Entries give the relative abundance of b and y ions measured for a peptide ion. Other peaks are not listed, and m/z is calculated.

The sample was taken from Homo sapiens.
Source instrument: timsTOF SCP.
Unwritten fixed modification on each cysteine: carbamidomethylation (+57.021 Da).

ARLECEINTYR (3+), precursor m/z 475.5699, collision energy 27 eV
338.182=52 [y2]
380.176=33 [b6^2]
439.230=63 [y3]
470.272=45 [b4]
553.273=100 [y4]
630.303=23 [b5]
666.357=44 [y5]
759.345=32 [b6]
795.400=16 [y6]
872.429=18 [b7]
986.472=23 [b8]

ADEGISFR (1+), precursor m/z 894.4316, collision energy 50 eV
322.187=32 [y2]
373.135=74 [b4]
409.219=38 [y3]
522.303=14 [y4]
573.251=44 [b6]
579.325=91 [y5]
708.367=100 [y6]
720.320=14 [b7]
823.394=26 [y7]

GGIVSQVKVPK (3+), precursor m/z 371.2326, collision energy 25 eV
228.134=42 [b3]
244.166=33 [y2]
343.234=24 [y3]
349.732=100 [y6^2]
385.232=5 [b8^2]
393.248=57 [y7^2]
414.235=59 [b5]
442.782=52 [y8^2]
471.329=55 [y4]
542.293=42 [b6]
570.397=40 [y5]
698.456=27 [y6]
785.488=10 [y7]

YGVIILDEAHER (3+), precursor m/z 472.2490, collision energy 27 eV
221.092=46 [b2]
304.162=100 [y2]
320.160=73 [b3]
433.245=30 [b4]
435.209=71 [y7^2]
441.220=66 [y3]
512.258=40 [y4]
641.300=62 [y5]
756.327=76 [y6]
869.411=62 [y7]
982.495=68 [y8]
1095.579=64 [y9]

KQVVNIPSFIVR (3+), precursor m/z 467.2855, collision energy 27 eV
285.174=53 [b5^2]
356.229=41 [b3]
387.271=41 [y3]
416.258=15 [y7^2]
455.298=38 [b4]
507.293=32 [b9^2]
534.340=60 [y4]
569.341=65 [b5]
621.372=95 [y5]
682.425=56 [b6]
718.425=100 [y6]

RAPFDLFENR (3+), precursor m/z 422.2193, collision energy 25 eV
289.162=51 [y2]
418.204=59 [y3]
472.267=36 [b4]
565.273=100 [y4]
587.294=82 [b5]
678.357=34 [y5]
700.378=28 [b6]
793.384=37 [y6]
940.452=9 [y7]

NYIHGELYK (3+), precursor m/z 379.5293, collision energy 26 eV
278.114=5 [b2]
293.143=3 [b5^2]
310.176=70 [y2]
373.695=100 [y6^2]
391.198=8 [b3]
414.206=7 [b7^2]
423.260=20 [y3]
430.237=23 [y7^2]
511.769=5 [y8^2]
528.257=5 [b4]
552.303=16 [y4]
609.324=88 [y5]
714.321=5 [b6]
746.383=51 [y6]
827.405=8 [b7]
859.467=10 [y7]

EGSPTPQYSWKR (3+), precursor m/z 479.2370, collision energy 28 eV
288.666=16 [y4^2]
303.214=23 [y2]
370.198=23 [y5^2]
371.156=18 [b4]
434.227=12 [y6^2]
472.204=18 [b5]
482.754=100 [y7^2]
489.293=15 [y3]
533.277=59 [y8^2]
576.325=50 [y4]
581.804=21 [y9^2]
625.320=8 [y10^2]
653.831=20 [y11^2]
739.389=62 [y5]
867.447=63 [y6]
964.500=37 [y7]
1065.548=6 [y8]

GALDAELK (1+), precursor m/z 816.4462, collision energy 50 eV
260.197=64 [y2]
357.177=83 [b4]
389.239=83 [y3]
428.214=56 [b5]
460.277=100 [y4]
557.257=58 [b6]
575.304=33 [y5]
670.341=54 [b7]
688.388=78 [y6]